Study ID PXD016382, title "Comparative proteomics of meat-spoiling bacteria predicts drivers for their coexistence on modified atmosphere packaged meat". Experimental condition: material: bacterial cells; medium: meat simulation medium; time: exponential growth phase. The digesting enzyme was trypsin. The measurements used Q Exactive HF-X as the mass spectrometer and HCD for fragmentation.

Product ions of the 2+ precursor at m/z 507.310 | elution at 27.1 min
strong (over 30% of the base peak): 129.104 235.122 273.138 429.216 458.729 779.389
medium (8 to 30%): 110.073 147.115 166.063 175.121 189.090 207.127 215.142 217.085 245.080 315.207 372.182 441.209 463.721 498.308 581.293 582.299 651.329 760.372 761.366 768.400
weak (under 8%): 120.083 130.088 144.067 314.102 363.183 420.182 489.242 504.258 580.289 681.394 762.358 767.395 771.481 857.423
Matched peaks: 147.115 y1, 315.207 y3, 771.481 y7, 130.088 y1-17, 681.394 b6-18, 215.142 a2
Sequence: ELSQKIPAK [good]
Chemical formula: C45H80N12O14
Theoretical neutral mass: 1012.5917 Da
Matched intensity: 10%
Protein match: DNA-directed DNA polymerase (dnaX, A0AAW9KB33)
Measured neutral mass: 1012.605 Da